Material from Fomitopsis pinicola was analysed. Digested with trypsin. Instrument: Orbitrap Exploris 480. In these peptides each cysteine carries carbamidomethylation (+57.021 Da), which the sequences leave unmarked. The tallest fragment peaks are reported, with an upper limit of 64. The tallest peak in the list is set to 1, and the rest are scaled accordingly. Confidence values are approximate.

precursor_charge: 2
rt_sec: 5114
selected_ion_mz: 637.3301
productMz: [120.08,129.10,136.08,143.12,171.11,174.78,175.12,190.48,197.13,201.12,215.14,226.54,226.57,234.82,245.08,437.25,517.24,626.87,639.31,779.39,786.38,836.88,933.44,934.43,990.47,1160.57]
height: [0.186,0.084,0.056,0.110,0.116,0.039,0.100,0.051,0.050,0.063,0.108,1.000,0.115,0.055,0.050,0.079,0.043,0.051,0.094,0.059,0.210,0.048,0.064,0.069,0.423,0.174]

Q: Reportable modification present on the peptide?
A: None.

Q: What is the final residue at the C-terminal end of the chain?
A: The residue is arginine (R).

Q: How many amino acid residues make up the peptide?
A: Residue count: 11.

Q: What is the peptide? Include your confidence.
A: {"IGIGFFSDVYR": "99%"}

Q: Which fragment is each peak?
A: 175.12 -> y1, 437.25 -> y3, 639.31 -> y5, 786.38 -> y6, 933.44 -> y7, 990.47 -> y8, 1160.57 -> y10, 171.11 -> b2, 143.12 -> a2, 120.08 -> Imm-F, 136.08 -> Imm-Y

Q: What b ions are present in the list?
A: b2.

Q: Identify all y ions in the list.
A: y1, y3, y5, y6, y7, y8 and y10.

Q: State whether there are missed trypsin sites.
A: The peptide contains none.

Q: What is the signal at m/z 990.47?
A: m/z 990.47 is due to y8, that is, the last 8 residues (GFFSDVYR), charge 1+.